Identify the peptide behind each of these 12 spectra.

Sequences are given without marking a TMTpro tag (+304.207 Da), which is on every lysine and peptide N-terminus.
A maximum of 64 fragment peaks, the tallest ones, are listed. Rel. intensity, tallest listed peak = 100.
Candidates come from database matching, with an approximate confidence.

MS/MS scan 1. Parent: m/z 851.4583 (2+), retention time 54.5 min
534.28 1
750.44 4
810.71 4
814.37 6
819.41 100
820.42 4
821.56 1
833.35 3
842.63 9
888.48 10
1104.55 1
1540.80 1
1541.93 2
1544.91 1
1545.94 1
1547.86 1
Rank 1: TRPNDSEM[+15.9949]K [very likely, 90%]
Formula: C58[13C]14H122N16[15N]4O24S
Protein match: Myb-binding protein 1A (Mybbp1a, Q7TPV4)
Protein's organism: Mus musculus
Fragment assignments: y4 at 814.37, b5 at 888.48, b7 at 1104.55, a2 at 534.28, parent-H2O²⁺ at 842.63

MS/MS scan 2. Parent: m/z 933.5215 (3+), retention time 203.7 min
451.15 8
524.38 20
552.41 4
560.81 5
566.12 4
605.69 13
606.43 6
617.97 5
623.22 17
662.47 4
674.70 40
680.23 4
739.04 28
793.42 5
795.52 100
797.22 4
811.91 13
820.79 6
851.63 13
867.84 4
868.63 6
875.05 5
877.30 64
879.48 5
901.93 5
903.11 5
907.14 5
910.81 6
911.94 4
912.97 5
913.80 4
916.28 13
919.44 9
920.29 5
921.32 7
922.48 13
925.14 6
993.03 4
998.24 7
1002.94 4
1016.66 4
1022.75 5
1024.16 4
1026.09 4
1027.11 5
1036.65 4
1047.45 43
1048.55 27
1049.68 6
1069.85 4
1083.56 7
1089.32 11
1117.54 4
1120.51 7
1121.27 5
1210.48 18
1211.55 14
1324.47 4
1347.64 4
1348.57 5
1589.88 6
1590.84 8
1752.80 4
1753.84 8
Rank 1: M[+15.9949]DLILDVNIQIYPVDLGDK [near certain, 99%]
Formula: C114[13C]14H210N24[15N]4O38S
Protein match: DNA-directed RNA polymerases I, II, and III subunit RPABC3 (Polr2h, Q923G2)
Protein's organism: Mus musculus
Fragment assignments: y1 at 451.15, y2 at 566.12, y3 at 623.22, y7 at 1047.45, y7²⁺ at 524.38, y8 at 1210.48, y8²⁺ at 605.69, y9²⁺ at 662.47, b3 at 680.23, b4 at 793.42, b7 at 1120.51, b9 at 1347.64, b9²⁺ at 674.70, b13-H2O²⁺ or b13-NH3²⁺ at 916.28, y7 iso1 at 1048.55, y8 iso1 at 1211.55

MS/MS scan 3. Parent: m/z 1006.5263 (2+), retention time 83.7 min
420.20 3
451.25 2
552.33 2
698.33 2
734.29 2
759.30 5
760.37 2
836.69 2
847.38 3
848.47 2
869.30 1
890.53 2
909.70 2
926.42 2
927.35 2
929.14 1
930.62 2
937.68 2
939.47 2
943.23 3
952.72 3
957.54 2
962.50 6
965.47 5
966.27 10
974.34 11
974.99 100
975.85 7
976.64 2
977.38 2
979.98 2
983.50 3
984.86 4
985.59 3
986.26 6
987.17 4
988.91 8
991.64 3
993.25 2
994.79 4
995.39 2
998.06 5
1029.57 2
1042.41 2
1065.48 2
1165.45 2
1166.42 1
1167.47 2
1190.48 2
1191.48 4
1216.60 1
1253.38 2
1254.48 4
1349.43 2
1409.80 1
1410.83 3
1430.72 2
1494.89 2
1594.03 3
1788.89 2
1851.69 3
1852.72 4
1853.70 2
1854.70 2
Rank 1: DVTNLTVGGFTPM[+15.9949]SPR [very likely, 90%]
Formula: C81[13C]7H143N21[15N]2O28S
Protein match: Transcription elongation factor SPT5 (Supt5h, O55201)
Protein's organism: Mus musculus
Fragment assignments: y9 at 965.47, y11 at 1165.45, b1 at 420.20, b5 at 847.38, b6-H2O at 930.62, b5 iso1 at 848.47, y11 iso1 at 1166.42

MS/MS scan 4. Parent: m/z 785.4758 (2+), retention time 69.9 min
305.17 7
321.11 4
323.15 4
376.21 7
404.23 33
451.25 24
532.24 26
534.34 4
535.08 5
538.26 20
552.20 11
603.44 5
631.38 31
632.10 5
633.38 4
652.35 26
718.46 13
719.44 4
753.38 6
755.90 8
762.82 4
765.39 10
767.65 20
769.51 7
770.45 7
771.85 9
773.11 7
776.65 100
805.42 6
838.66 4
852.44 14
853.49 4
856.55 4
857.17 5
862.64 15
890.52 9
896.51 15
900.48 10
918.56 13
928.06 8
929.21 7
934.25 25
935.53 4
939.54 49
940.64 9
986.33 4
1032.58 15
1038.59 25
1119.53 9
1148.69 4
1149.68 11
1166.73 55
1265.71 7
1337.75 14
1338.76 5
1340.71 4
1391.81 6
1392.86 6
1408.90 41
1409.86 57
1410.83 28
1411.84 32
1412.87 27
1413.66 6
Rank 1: VQVSSLNSK [near certain, 99%]
Formula: C56[13C]14H122N14[15N]4O21
Protein match: ATP-dependent DNA helicase Q5 (Recql5, Q8VID5)
Protein's organism: Mus musculus
Fragment assignments: y1 at 451.25, y2 at 538.26, y3 at 652.35, y4 at 765.39, y5 at 852.44, y6 at 939.54, y7 at 1038.59, y8 at 1166.73, b1 at 404.23, b2 at 532.24, b3 at 631.38, b4 at 718.46, b5 at 805.42, b6 at 918.56, b7 at 1032.58, b8 at 1119.53, y8-H2O at 1148.69, y8-NH3 at 1149.68, b6-H2O at 900.48, a1 at 376.21, a3 at 603.44, a6 at 890.52, parent-H2O²⁺ at 776.65, b4 iso1 at 719.44, y5 iso1 at 853.49, y6 iso1 at 940.64

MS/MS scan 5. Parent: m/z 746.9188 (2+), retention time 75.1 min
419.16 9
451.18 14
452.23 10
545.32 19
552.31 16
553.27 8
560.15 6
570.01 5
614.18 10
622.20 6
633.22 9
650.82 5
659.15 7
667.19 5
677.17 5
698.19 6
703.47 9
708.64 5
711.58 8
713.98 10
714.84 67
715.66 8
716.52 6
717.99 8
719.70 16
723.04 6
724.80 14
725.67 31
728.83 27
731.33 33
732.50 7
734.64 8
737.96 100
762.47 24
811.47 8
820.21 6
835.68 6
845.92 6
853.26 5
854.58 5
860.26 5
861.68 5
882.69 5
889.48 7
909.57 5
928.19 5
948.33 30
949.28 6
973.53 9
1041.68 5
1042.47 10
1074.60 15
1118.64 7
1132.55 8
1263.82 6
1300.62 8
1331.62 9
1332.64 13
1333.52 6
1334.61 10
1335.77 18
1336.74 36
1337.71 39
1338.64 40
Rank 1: NTLEGELASVR [near certain, 99%]
Formula: C57[13C]7H110N16[15N]2O22
Fragment assignments: y5 at 545.32, y7 at 731.33, y9 at 973.53, y10 at 1074.60, b1 at 419.16, b3 at 633.22, b4 at 762.47, b6 at 948.33, b8 at 1132.55, b10-H2O at 1300.62, parent-H2O²⁺ at 737.96, y7 iso1 at 732.50, b6 iso1 at 949.28

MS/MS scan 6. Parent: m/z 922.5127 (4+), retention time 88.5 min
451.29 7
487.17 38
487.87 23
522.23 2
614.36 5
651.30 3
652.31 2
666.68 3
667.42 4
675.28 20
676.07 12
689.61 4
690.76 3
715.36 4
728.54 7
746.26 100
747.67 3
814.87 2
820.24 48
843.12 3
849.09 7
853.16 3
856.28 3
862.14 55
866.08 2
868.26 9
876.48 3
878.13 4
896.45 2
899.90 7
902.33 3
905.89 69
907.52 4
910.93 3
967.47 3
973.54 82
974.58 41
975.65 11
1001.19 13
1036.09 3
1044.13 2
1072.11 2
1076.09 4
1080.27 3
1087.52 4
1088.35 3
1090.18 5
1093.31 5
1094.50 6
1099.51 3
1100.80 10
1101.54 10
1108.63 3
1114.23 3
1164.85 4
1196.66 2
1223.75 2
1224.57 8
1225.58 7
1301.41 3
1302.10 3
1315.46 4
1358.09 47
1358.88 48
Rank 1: SDPAVLHPGQALPPTTLSLQESGLPPQEAK [very likely, 90%]
Formula: C152[13C]14H270N38[15N]4O51
Protein match: Protein transport protein Sec16A (Sec16a, E9QAT4)
Protein's organism: Mus musculus
Fragment assignments: y1 at 451.29, y2 at 522.23, y3 at 651.30, y5 at 876.48, y6 at 973.54, y6²⁺ at 487.17, b4 at 675.28, b12²⁺ at 746.26, b18²⁺ at 1044.13, b19²⁺ at 1100.80, b20²⁺ at 1164.85, b23²⁺ at 1301.41, b24²⁺ at 1358.09, y6 iso1 at 974.58

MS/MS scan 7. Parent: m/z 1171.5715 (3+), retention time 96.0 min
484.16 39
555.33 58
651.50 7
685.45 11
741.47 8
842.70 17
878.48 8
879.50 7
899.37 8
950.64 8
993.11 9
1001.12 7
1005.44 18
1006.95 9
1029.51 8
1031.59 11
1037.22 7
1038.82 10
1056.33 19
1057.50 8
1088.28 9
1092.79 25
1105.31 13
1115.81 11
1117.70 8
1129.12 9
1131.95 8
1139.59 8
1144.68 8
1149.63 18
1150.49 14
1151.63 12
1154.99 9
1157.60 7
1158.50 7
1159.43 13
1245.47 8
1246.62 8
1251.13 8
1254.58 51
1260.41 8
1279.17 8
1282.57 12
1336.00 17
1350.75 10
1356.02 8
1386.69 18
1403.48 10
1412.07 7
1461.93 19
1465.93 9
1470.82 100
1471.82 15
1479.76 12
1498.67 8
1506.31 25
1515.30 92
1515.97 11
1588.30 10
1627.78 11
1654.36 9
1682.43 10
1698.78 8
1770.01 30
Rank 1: NQAFIEM[+15.9949]NTEEAANTM[+15.9949]VNYYTSVAPVLR [very likely, 90%]
Formula: C146[13C]7H239N37[15N]2O51S2
Protein match: Polypyrimidine tract-binding protein 1 (Ptbp1, P17225)
Protein's organism: Mus musculus
Fragment assignments: y4 at 484.16, y5 at 555.33, y7 at 741.47, y8 at 842.70, y9 at 1005.44, y11 at 1282.57, b5 at 878.48, b9²⁺ at 685.45, b10 at 1498.67, b11 at 1627.78, b12 at 1698.78, b13 at 1770.01, b15²⁺ at 993.11, b17²⁺ at 1115.81, b19²⁺ at 1254.58, b20²⁺ at 1336.00, b21²⁺ at 1386.69, b23²⁺ at 1479.76, b24²⁺ at 1515.30, b23-H2O²⁺ at 1470.82, b24-H2O²⁺ at 1506.31

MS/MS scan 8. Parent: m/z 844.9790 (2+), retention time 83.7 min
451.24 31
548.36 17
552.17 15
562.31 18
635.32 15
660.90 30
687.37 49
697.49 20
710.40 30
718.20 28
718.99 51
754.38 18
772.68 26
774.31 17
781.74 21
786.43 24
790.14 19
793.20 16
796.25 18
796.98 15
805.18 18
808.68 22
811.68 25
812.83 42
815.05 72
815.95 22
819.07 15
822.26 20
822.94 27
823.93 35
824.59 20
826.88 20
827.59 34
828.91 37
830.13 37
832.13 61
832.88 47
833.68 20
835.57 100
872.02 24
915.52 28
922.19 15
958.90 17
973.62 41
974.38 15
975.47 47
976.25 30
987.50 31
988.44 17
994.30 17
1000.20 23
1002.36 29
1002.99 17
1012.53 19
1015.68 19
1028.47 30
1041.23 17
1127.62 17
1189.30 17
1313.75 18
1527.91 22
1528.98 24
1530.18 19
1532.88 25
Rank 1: AGEVLLDVTQSPR [very likely, 90%]
Formula: C67[13C]7H126N18[15N]2O24
Protein match: ATPase family gene 2 protein homolog A (Afg2a, Q3UMC0)
Protein's organism: Mus musculus
Fragment assignments: y6 at 687.37, y8 at 915.52, y9 at 1028.47, y10 at 1127.62, y12 at 1313.75, b3 at 562.31, b5 at 774.31, b7 at 1002.36, parent-H2O²⁺ at 835.57

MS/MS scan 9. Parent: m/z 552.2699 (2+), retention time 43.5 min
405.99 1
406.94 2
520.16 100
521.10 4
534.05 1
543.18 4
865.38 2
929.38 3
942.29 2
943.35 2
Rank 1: TM[+15.9949]SSSDR [very likely, 90%]
Formula: C36[13C]7H75N11[15N]2O18S
Protein match: Transcription initiation factor IIB (Gtf2b, P62915)
Protein's organism: Mus musculus
Fragment assignments: b6 at 929.38, parent-H2O²⁺ at 543.18

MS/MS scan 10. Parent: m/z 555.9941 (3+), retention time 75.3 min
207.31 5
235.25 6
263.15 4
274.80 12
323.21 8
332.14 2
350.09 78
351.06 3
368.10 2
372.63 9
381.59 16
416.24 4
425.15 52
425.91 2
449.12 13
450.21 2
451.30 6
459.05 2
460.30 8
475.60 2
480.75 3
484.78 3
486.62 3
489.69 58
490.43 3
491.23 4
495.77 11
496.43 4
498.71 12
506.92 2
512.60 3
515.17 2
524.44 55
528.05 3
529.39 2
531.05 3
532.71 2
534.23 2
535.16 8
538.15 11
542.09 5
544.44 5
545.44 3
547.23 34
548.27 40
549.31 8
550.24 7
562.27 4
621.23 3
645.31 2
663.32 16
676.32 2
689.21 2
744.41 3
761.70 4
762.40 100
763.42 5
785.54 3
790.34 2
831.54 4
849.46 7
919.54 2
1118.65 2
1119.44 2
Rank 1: LSGDLEAGAPK [very likely, 90%]
Formula: C61[13C]14H126N14[15N]4O23
Protein match: Treacle protein (Tcof1, O08784)
Protein's organism: Mus musculus
Fragment assignments: y2 at 548.27, y2²⁺ at 274.80, y4 at 676.32, b3 at 562.27, b5 at 790.34, b6 at 919.54, b6²⁺ at 460.30, b8²⁺ at 524.44, b9 at 1118.65, b7²⁺ or y7²⁺ at 495.77, y2 iso1 at 549.31

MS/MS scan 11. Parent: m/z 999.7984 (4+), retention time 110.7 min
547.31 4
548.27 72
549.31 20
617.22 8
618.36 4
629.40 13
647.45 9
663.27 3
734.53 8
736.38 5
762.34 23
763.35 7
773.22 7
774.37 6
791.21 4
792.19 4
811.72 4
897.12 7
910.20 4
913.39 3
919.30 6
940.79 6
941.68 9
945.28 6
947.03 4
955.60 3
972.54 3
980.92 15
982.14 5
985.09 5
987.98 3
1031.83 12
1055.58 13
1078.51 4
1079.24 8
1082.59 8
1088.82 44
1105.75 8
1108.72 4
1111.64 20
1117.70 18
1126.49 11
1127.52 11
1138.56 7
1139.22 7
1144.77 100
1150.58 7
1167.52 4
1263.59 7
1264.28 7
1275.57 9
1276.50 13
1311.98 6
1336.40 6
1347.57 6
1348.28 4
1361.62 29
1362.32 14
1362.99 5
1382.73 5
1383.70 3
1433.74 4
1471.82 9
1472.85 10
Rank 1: GGEDVPLDSTPVPAQLSQNLEVAAATQVAVSVPK [very likely, 90%]
Formula: C163[13C]14H293N41[15N]4O58
Protein match: Eukaryotic translation initiation factor 4 gamma 1 (Eif4g1, Q6NZJ6)
Protein's organism: Mus musculus
Fragment assignments: y3 at 647.45, y4 at 734.53, y24²⁺ at 1361.62, b4 at 663.27, b5 at 762.34, b7 at 972.54, b10 at 1275.57, b12 at 1471.82, b22²⁺ at 1276.50, b25²⁺ at 1382.73, y3-H2O at 629.40, b3 or y2 at 548.27, b5 iso1 at 763.35, b12 iso1 at 1472.85

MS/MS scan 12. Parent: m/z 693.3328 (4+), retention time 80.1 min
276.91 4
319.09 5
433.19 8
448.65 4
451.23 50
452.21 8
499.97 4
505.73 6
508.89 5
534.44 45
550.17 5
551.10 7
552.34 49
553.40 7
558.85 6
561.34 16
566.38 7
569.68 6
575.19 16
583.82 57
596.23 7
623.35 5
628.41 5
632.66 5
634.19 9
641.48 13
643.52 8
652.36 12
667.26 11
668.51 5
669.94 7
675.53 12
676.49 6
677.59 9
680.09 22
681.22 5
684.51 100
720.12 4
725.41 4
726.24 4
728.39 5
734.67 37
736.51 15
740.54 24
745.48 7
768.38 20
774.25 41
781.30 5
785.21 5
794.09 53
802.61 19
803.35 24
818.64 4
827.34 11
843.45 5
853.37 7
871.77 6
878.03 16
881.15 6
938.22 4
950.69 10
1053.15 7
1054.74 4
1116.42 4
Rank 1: QYANDNGVDGEWTYDDATK [near certain, 99%]
Formula: C108[13C]14H178N26[15N]4O43
Protein match: Immunoglobulin G-binding protein G (spg, P06654)
Protein's organism: Streptococcus sp.
Fragment assignments: y1 at 451.23, y2 at 552.34, y3 at 623.35, y5 at 853.37, y8²⁺ at 652.36, y10²⁺ at 745.48, y11²⁺ at 803.35, y13²⁺ at 881.15, b1 at 433.19, b2 at 596.23, b3 at 667.26, b4 at 781.30, b8²⁺ at 583.82, b9²⁺ at 641.48, b10²⁺ at 669.94, b11²⁺ at 734.67, b12²⁺ at 827.34, b13²⁺ at 878.03, y10-H2O²⁺ at 736.51, b14-H2O²⁺ at 950.69, y1 iso1 at 452.21, y2 iso1 at 553.40

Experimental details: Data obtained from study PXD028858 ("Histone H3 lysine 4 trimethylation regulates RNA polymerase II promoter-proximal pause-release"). Organism(s): Mus musculus. Sample conditions: strain: E14 embryonic stem cells, DPY30-mAID; material: cells; extract: immunoprecipitate; mixed conditions: vehicle (DMSO) 0 h and auxin 8 h; anti-RNA polymerase II and IgG control pull-downs. The proteins underwent trypsin digestion. Acquisition: CID on Orbitrap Fusion Lumos. Fragments were measured at unit resolution, so match them within 0.5 m/z.